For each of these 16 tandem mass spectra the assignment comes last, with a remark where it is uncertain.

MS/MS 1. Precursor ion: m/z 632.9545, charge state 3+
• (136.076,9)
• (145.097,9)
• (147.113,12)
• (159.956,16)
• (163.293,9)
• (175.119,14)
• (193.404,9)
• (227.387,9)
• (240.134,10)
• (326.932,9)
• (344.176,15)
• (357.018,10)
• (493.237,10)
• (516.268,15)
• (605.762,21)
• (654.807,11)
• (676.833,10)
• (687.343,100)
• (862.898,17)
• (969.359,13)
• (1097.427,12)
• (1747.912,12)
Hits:
- ATEDEGSEQKIPEATNR with a sodium ion in place of a proton (+21.982 Da); the site is not settled [0.40]
Fragment ions:
- 687.343: y6
- 605.762: b11(2+)
- 862.898: y15(2+)
- 344.176: y6(2+)
- 175.119: y1
- 969.359: b9
- 1097.427: b10
- 145.097: a2

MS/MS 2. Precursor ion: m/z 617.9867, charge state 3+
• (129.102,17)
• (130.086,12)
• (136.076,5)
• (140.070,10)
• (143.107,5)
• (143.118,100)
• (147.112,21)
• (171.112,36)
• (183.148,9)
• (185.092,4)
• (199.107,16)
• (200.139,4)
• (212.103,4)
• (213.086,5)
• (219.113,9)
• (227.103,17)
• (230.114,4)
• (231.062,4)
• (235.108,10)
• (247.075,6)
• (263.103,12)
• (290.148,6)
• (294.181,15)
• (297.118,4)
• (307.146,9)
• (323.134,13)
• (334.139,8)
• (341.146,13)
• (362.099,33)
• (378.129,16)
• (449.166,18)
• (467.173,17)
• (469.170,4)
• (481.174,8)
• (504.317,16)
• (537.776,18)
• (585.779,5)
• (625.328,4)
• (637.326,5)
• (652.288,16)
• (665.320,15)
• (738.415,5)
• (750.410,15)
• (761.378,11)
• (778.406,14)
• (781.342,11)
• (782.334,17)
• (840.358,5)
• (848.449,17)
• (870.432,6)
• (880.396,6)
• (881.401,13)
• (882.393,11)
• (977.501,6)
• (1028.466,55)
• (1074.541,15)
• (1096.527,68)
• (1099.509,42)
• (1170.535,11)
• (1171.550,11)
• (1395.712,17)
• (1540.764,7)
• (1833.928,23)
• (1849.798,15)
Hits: unknown

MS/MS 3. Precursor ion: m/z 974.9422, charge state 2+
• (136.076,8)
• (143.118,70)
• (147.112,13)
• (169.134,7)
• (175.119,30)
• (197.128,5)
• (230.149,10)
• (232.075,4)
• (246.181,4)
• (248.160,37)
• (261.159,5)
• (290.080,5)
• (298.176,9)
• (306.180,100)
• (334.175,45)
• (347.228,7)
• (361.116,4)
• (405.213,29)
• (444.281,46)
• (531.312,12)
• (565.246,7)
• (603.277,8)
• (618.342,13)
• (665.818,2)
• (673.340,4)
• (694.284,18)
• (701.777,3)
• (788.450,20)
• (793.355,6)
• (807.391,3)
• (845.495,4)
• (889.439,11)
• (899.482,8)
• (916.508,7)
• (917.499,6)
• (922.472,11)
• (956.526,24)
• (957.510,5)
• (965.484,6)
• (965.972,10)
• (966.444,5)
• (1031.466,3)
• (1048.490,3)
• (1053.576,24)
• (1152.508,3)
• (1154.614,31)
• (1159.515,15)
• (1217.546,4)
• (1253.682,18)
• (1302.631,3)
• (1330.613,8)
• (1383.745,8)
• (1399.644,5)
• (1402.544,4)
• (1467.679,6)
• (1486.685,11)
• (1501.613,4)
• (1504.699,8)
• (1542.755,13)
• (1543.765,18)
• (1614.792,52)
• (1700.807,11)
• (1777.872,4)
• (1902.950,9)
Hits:
- DTEEEDFH(cam)VDQVTTVK [0.25]
- DTEEEDFHVD(cam)QVTTVK [0.05]
- DTEEED(cam)FHVDQVTTVK [0.05]
Fragment ions (top candidate):
- 147.112: y1
- 347.228: y3
- 246.181: y2
- 1402.544: b11
- 1501.613: b12
- 673.340: y11(2+)
- 701.777: b11(2+)

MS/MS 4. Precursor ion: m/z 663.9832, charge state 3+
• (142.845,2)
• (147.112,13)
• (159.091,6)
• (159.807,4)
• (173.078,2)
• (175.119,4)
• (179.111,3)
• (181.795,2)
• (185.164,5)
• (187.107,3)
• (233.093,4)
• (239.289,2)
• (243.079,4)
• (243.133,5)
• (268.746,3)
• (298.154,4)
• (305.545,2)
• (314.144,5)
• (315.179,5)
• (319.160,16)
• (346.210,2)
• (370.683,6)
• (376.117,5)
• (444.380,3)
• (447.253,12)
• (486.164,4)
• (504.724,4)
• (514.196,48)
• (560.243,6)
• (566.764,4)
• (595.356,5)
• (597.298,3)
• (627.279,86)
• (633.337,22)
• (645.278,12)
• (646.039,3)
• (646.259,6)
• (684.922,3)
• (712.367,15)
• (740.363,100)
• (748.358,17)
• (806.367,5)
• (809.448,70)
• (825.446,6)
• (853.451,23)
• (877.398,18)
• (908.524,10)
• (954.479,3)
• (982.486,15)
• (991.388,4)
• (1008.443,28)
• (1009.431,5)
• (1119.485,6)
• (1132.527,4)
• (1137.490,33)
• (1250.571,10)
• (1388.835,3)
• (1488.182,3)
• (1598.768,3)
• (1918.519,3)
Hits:
- M(ox)GPT(-h2o)ELLIEMEDWKGDK [0.50]
- M(ox)GPTE(-h2o)LLIEMEDWKGDK [0.35]
Fragment ions (top candidate):
- 740.363: b7
- 627.279: b6
- 514.196: b5
- 1137.490: y9
- 1008.443: y8
- 853.451: b8
- 633.337: y5
- 877.398: y7
- 748.358: y6
- 319.160: y3
- 712.367: a7
- 982.486: b9
- 147.112: y1
- 447.253: y4
- 1250.571: y10
- 560.243: y9-18(2+)
- 159.091: imm(W)
- 1119.485: y9-18
- 825.446: a8
- 376.117: internal MED
- 243.133: internal EL
- 315.179: internal WK
- 504.724: y8(2+)

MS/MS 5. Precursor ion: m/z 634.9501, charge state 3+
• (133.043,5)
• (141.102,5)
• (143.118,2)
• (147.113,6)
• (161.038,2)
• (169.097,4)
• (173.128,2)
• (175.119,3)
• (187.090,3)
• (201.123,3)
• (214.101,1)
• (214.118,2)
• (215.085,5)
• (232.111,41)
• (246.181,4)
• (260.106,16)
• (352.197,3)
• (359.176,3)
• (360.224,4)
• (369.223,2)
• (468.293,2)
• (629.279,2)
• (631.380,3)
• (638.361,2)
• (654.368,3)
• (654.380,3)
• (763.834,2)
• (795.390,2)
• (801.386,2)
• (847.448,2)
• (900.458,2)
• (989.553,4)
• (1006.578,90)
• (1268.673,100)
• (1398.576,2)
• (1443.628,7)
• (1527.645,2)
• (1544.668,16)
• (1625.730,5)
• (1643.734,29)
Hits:
- C(cam)VVTGEDGSESEATVNVK, carrying a sodium ion in place of a proton (+21.982 Da) at an undetermined site [0.90]
Fragment ions:
- 232.111: a2
- 1643.734: y16
- 1544.668: y15
- 260.106: b2
- 1443.628: y14
- 147.113: y1
- 1625.730: y16-18
- 133.043: a1
- 360.224: y3
- 246.181: y2
- 631.380: y6
- 359.176: b3
- 629.279: y12(2+)
- 763.834: y15-18(2+)
- 847.448: y8
- 1527.645: y15-17

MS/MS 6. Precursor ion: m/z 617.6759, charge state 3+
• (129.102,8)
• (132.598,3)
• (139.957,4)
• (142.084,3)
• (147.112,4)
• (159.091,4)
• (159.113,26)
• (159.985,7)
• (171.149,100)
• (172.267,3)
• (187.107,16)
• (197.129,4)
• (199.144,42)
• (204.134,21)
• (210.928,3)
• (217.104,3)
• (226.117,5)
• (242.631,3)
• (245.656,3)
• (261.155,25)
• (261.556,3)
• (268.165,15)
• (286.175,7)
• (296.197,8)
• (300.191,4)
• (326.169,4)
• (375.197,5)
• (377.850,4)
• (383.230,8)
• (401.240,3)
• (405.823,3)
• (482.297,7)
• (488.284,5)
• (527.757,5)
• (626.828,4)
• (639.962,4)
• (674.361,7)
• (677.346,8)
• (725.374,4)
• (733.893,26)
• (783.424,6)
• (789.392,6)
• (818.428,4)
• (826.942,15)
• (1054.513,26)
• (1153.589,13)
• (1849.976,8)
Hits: unknown

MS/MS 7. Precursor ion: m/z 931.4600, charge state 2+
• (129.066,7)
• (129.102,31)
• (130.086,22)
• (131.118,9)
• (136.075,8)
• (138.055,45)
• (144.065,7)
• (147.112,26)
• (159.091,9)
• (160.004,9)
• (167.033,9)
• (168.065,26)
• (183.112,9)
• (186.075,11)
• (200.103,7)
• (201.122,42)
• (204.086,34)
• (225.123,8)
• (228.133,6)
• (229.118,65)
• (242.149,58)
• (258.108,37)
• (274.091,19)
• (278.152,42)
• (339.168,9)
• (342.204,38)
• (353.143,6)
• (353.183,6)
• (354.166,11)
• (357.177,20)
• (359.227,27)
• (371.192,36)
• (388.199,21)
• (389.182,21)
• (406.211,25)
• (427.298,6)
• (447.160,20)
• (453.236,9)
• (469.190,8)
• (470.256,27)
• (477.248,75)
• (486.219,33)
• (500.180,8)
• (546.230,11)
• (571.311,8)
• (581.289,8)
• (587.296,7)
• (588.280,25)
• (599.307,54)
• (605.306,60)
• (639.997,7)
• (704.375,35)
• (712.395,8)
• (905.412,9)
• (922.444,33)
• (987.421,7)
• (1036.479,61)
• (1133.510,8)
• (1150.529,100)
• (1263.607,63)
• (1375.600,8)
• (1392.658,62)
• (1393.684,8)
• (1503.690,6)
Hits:
- LDLQEINNW(diox)VQAQMK [0.90]
Fragment ions:
- 1150.529: y9
- 477.248: y4
- 229.118: b2
- 1263.607: y10
- 1392.658: y11
- 1036.479: y8
- 605.306: y5
- 242.149: internal LQ
- 599.307: b5
- 201.122: a2
- 278.152: y2
- 342.204: b3
- 258.108: internal QE
- 371.192: internal LQE
- 704.375: y6
- 922.444: y7
- 486.219: internal DLQE
- 129.102: y1-18
- 470.256: b4
- 147.112: y1
- 406.211: y3
- 588.280: y5-17
- 130.086: y1-17
- 388.199: y3-18
- 389.182: y3-17
- 447.160: internal NNW(diox)
- 357.177: internal DLQ
- 546.230: internal NNW(diox)V
- 905.412: y7-17
- 453.236: b4-17
- 159.091: imm(W)
- 571.311: a5
- 581.289: b5-18
- 712.395: b6
- 1133.510: y9-17
- 200.103: internal QA
- 1503.690: y12-17
- 228.133: internal IN
- 353.183: internal LQE-18

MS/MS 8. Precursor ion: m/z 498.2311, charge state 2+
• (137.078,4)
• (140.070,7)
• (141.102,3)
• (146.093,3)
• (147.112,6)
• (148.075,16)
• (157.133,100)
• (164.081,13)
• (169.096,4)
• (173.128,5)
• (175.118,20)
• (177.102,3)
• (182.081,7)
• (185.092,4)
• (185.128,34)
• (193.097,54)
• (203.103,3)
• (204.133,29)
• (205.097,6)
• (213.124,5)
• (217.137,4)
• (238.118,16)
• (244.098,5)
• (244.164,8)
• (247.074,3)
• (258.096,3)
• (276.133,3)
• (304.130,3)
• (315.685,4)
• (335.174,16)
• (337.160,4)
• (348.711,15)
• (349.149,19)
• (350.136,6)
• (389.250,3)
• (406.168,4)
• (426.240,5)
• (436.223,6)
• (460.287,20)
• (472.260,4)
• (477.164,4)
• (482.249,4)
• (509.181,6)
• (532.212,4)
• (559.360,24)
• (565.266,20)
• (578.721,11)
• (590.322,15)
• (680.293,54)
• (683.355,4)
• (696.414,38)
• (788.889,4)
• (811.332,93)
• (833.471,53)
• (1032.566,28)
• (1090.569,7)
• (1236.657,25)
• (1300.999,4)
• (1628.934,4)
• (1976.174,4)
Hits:
- ALMDETM(cam)K [0.40]
- ALMDETMK(cam) [0.30]
Fragment ions (top candidate):
- 157.133: a2
- 811.332: y6
- 680.293: y5
- 185.128: b2
- 565.266: y4
- 335.174: y2
- 147.112: y1
- 436.223: y3
- 477.164: internal MDET
- 406.168: y6(2+)

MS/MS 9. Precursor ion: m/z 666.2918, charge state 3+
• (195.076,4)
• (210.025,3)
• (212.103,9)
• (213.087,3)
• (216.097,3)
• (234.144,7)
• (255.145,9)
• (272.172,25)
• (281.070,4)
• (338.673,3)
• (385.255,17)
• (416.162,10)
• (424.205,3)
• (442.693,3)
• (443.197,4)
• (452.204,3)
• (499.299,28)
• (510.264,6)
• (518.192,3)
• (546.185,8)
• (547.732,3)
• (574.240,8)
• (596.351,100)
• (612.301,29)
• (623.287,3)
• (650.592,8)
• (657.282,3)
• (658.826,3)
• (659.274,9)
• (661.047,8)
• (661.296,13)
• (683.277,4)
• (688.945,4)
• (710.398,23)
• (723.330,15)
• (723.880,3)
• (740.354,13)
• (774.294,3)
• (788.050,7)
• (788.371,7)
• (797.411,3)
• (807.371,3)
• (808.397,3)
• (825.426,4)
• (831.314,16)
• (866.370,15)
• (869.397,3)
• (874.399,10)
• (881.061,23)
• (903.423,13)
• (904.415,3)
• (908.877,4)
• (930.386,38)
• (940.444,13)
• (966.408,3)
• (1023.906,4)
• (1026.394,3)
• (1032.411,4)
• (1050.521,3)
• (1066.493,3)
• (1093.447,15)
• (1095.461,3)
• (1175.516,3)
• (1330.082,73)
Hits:
- (cam)-ETDYPAGEDLSESGQVDK [0.10]
- NSYRGHESEDSMSTLAGR [0.10]
- ETDYPAGED(cam)LSESGQVDK [0.05]
- ETDYPAGE(cam)DLSESGQVDK [0.05]
Fragment ions (top candidate):
- 623.287: y12-18(2+)

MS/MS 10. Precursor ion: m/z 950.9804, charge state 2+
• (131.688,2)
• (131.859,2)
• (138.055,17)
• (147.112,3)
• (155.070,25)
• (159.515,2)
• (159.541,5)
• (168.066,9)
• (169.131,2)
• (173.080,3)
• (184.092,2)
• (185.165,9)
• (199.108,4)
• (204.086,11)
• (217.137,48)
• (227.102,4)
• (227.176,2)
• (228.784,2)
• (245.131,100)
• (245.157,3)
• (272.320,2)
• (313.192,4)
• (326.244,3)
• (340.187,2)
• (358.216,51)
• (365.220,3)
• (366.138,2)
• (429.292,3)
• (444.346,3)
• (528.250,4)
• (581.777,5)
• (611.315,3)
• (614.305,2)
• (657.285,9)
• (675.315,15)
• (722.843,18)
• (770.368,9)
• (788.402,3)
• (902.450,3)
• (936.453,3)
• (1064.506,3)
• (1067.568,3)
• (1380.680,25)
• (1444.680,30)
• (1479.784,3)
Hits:
- MIIVPTDTQNIFFM(ox)SK [0.99]
Fragment ions:
- 245.131: b2
- 358.216: b3
- 217.137: a2
- 1444.680: y12
- 1380.680: y12-64
- 722.843: y12(2+)
- 675.315: y5
- 657.285: internal PTDTQN
- 528.250: y4
- 199.108: internal PT
- 788.402: y6
- 147.112: y1
- 902.450: y7
- 611.315: y5-64
- 326.244: internal IIV
- 227.176: internal II

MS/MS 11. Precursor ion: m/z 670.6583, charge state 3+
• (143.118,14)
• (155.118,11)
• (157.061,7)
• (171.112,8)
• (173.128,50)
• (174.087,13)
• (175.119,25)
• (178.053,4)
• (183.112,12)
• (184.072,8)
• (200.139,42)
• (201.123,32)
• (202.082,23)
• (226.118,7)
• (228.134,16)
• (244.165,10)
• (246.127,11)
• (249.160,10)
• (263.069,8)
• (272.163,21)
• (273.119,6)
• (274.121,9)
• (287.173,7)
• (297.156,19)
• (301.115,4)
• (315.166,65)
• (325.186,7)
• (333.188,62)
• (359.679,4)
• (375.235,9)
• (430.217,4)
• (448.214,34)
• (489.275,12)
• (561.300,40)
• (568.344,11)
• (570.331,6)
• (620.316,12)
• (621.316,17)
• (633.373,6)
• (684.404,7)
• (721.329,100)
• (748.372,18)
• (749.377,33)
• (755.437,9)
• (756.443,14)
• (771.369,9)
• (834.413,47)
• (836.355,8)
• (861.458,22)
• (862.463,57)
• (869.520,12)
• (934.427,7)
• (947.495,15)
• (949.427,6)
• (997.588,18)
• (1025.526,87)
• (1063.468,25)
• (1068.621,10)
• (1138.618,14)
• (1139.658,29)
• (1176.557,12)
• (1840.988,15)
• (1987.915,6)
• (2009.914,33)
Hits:
- NLNEK(cam)DYELLC(cam)LDGTR [0.40]
- NLNEKD(cam)YELLC(cam)LDGTR [0.15]
- NLNE(cam)KDYELLC(cam)LDGTR [0.15]
Fragment ions (top candidate):
- 721.329: y6
- 333.188: y3
- 834.413: y7
- 200.139: a2
- 561.300: y5
- 448.214: y4
- 175.119: y1
- 1063.468: b8
- 228.134: b2
- 947.495: y8
- 1176.557: b9
- 771.369: b6
- 934.427: b7

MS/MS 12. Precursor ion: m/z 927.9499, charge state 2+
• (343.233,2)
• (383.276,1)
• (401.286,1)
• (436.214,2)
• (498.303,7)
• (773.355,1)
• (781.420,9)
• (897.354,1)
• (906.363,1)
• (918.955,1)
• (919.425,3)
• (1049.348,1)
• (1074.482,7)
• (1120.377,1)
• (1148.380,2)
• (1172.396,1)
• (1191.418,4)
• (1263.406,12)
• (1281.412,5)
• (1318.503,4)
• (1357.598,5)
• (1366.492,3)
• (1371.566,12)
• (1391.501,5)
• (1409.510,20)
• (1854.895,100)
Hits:
- LLRDPADASE(me)AHESSSR [0.35]
Fragment ions:
- 1854.895: p
- 781.420: b7
- 498.303: b4
- 1074.482: y10
- 1357.598: y13
- 436.214: y4
- 773.355: y7
- 383.276: b3

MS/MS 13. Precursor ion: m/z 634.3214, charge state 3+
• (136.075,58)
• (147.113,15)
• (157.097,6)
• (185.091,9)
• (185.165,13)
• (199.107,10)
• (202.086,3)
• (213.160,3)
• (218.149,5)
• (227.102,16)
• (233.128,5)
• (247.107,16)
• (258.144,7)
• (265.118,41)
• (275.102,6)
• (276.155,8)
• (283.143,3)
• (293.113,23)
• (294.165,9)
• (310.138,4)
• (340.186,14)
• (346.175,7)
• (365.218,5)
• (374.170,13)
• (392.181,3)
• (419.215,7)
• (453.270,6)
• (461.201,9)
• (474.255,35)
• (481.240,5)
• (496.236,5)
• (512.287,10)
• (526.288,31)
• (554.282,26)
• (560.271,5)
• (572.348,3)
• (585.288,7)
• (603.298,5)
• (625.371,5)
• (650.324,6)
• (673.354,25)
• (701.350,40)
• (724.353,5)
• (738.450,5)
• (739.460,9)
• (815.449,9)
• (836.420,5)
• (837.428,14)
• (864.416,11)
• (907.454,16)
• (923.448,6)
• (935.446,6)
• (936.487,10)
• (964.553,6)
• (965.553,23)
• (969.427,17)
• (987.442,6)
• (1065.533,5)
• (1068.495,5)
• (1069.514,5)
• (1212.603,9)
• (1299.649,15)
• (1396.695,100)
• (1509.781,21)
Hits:
- EYVLPSFEVIVEPTEK, carrying a sodium ion in place of a proton (+21.982 Da) at an undetermined site [0.90]
Fragment ions:
- 1396.695: y12
- 136.075: imm(Y)
- 265.118: a2
- 474.255: y4
- 673.354: internal PSFEVI
- 293.113: b2
- 1509.781: y13
- 147.113: y1
- 1299.649: y11
- 837.428: y7
- 374.170: b3-18
- 185.165: internal VL-28
- 936.487: y8
- 199.107: internal PT
- 461.201: internal PSFE
- 185.091: internal PS
- 1212.603: y10
- 276.155: y2
- 419.215: y7(2+)
- 258.144: y2-18
- 650.324: y11(2+)
- 275.102: b2-18
- 157.097: internal PS-28
- 724.353: y6
- 1065.533: y9
- 560.271: internal PSFEV
- 836.420: b7
- 213.160: internal VL
- 392.181: b3

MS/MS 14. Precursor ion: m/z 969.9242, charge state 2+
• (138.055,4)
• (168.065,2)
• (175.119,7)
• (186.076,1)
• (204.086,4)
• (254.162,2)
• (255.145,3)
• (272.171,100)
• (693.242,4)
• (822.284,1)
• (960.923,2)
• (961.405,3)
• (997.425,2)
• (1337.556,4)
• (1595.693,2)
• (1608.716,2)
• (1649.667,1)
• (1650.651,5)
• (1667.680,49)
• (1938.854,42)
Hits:
- NSEPQDEGELFQGVDPR + a sodium ion in place of a proton (+21.982 Da) (site open) [0.40]
Fragment ions:
- 272.171: y2
- 1667.680: b15
- 175.119: y1
- 1650.651: b15-17
- 693.242: b6
- 255.145: y2-17
- 961.405: p-17(2+)
- 254.162: y2-18
- 1608.716: y14
- 960.923: p-18(2+)
- 1649.667: b15-18
- 822.284: b7

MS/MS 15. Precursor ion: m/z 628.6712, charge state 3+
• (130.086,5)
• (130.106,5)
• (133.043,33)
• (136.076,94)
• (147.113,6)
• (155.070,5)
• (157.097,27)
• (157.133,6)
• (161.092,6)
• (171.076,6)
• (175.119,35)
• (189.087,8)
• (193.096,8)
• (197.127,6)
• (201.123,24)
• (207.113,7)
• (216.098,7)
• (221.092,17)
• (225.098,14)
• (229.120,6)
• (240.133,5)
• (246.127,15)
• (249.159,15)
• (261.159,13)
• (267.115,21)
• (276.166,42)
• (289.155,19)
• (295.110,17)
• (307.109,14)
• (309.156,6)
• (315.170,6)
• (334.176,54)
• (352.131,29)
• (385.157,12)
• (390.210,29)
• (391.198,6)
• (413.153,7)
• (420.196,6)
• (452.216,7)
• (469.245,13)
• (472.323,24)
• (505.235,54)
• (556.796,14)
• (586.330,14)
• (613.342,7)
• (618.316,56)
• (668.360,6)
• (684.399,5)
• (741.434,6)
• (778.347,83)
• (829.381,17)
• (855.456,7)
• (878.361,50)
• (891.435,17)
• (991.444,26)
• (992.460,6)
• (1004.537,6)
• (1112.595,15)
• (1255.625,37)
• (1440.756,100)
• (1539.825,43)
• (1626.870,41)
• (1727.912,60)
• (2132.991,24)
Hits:
- GVTSVSQIFH(cam)SPDLAIR [0.60]
- GVTSVSQIFHSPD(cam)LAIR [0.15]
Fragment ions (top candidate):
- 1440.756: y12
- 1727.912: y15
- 1539.825: y13
- 1626.870: y14
- 175.119: y1
- 157.097: b2
- 472.323: y4
- 1112.595: y9
- 556.796: y9(2+)
- 613.342: y10(2+)
- 855.456: b16(2+)
- 668.360: y11-18(2+)
- 684.399: y6
- 240.133: b3-18

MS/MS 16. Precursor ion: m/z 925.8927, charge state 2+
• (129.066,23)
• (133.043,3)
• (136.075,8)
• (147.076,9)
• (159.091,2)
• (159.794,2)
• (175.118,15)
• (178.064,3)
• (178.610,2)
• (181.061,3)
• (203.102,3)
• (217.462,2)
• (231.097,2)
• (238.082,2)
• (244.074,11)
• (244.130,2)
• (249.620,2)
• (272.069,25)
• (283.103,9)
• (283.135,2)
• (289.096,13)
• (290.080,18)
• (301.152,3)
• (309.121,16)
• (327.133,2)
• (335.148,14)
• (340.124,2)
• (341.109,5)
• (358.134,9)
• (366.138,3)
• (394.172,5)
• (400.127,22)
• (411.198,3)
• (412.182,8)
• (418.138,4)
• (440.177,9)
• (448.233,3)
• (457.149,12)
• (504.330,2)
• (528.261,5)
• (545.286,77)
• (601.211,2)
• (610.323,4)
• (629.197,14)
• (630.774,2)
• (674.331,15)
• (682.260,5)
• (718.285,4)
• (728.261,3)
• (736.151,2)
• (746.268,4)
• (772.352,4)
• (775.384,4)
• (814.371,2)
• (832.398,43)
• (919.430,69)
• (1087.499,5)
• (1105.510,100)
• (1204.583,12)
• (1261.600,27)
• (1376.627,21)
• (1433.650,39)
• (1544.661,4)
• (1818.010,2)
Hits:
- EC(cam)QGN(deam)GVWSGTEPIC(cam)R [0.99]
Fragment ions:
- 1105.510: y9
- 545.286: y4
- 919.430: y8
- 832.398: y7
- 1433.650: y13
- 1261.600: y11
- 272.069: b2-18
- 400.127: b3-18
- 1376.627: y12
- 290.080: b2
- 674.331: y5
- 175.118: y1
- 335.148: y2
- 629.197: b6-18
- 289.096: internal C(cam)Q
- 1204.583: y10
- 457.149: b4-18
- 358.134: internal QGN(deam)G
- 528.261: y4-17
- 1087.499: y9-18
- 418.138: b3
- 772.352: y14-18(2+)
- 775.384: y6
- 1544.661: y14-17
- 746.268: b7
- 718.285: a7
- 728.261: b7-18
- 203.102: internal TE-28
- 133.043: imm(C(cam))
- 448.233: y3
- 231.097: internal TE
- 159.091: imm(W)

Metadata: The sample was taken from Homo sapiens. Digestion was done with trypsin. Spectra were acquired on Q Exactive. Charge deconvolution was applied to those fragments whose charge was readable.